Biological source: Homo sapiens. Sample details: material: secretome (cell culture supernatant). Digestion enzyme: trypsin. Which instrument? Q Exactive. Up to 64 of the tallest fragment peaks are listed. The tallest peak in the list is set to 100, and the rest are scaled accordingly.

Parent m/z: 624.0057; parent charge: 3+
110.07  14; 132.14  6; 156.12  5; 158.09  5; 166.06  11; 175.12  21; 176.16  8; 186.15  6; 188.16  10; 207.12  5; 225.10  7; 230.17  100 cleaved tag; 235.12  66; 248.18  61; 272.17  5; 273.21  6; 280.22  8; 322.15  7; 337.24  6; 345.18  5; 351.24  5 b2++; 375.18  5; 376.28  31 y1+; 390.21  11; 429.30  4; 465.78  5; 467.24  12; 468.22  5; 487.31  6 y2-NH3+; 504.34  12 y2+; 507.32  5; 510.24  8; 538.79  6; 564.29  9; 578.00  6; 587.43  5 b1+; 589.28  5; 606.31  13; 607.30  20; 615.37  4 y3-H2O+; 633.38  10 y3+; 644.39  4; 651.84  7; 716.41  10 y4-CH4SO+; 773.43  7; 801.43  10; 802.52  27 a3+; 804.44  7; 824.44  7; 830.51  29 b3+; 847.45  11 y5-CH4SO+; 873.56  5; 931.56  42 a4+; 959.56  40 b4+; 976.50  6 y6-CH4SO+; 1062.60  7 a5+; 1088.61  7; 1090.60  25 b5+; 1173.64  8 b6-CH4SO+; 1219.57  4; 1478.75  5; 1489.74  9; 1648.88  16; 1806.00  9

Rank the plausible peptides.
1) (+229.16)-K(+229.16)NEEMM(+15.99)EQK(+229.16) 95%

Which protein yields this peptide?
Guanylate-binding protein 2 (GBP2, P32456), residues 510 to 518.

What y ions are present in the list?
y1, y2 and y3.